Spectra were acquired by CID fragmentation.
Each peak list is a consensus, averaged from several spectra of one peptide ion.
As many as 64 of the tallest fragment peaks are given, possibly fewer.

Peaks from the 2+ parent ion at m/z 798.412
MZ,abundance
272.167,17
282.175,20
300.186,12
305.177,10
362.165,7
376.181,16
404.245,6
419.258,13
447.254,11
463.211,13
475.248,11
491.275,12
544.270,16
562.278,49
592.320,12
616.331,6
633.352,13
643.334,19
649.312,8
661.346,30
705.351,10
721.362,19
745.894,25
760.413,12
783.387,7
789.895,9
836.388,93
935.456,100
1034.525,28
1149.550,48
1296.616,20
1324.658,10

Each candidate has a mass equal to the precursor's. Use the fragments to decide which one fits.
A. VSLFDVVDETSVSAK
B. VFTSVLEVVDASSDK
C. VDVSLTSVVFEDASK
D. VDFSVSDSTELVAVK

Candidate A.

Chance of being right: 0.99
Interpreted peaks: b3-18 282.175 | b3 300.186 | y3 305.177 | int(FDV) 362.165 | int(LFD) 376.181 | y4 404.245 | a4 419.258 | b4 447.254 | int(SLFD) 463.211 | int(LFDV) 475.248 | y5 491.275 | b5-18 544.270 | b5 562.278 | y6 592.320 | a6 633.352 | b6-18 643.334 | b6 661.346 | y13^2 705.351 | y7 721.362 | b7 760.413 | parent-17^2 789.895 | y8 836.388 | y9 935.456 | y10 1034.525 | y11 1149.550 | y12 1296.616